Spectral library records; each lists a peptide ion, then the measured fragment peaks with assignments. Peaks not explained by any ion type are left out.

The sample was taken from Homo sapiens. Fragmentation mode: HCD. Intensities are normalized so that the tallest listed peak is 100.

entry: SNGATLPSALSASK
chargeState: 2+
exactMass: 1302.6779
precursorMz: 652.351
Mz: [172.073, 185.057, 202.084, 215.140, 230.116, 234.147, 238.119, 241.095, 242.079, 243.112, 256.130, 259.105, 302.147, 305.185, 312.132, 313.115, 330.143, 380.717, 392.216, 413.182, 414.167, 456.248, 505.303, 516.282, 526.266, 544.276, 576.335, 643.347, 663.373, 742.419, 760.425, 873.514, 974.559, 1045.594, 1102.622]
h: [1, 4, 14, 15, 3, 3, 2, 6, 2, 2, 4, 23, 2, 2, 3, 2, 5, 2, 8, 6, 2, 2, 5, 2, 6, 2, 1, 2, 5, 6, 100, 19, 27, 5, 9]
ann: ["internal NG", "b2-NH3", "b2", "internal TL", "internal GAT", "y2", "internal PSA-H2O", "b3-H2O", "b3-NH3", "internal NGA", "internal PSA", "b3", "a4", "y3", "b4-H2O", "b4-NH3", "b4", "y8 2+", "y4", "b5-H2O", "b5-NH3", "internal PSALS", "y5", "a6", "b6-H2O", "b6", "y6", "precursor-H2O 2+", "y7", "y8-H2O", "y8", "y9", "y10", "y11", "y12"]
Estimated confidence: very high, 99%

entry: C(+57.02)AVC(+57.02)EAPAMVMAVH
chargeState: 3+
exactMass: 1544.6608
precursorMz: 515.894
Mz: [110.071, 133.043, 141.102, 156.077, 169.097, 203.084, 203.121, 204.080, 231.116, 232.075, 255.145, 290.081, 300.138, 302.153, 303.148, 326.182, 331.143, 361.117, 362.156, 389.148, 399.205, 428.213, 433.194, 457.222, 460.185, 491.174, 530.246, 556.293, 592.222, 601.284, 620.216, 687.332, 691.252, 758.365, 859.345]
h: [22, 11, 25, 100, 26, 7, 15, 11, 17, 33, 34, 19, 22, 21, 10, 17, 49, 33, 10, 8, 14, 8, 20, 38, 11, 20, 8, 14, 7, 15, 29, 20, 24, 16, 9]
ann: ["Imm-H", "a1", "internal AP-CO", "y1", "internal AP", "internal AM", "internal MV-CO", "a2", "internal MV", "b2", "y2", "internal C(+57.02)E", "internal PAM", "internal AMV", "a3", "y3", "b3", "internal C(+57.02)EA", "internal MVM", "internal VC(+57.02)E", "internal PAMV", "y8 2+", "internal AMVM", "y4", "internal AVC(+57.02)E", "b4", "internal PAMVM", "y5", "a5", "internal PAMVMA", "b5", "y6", "b6", "y7", "b8"]
Estimated confidence: very high, 99%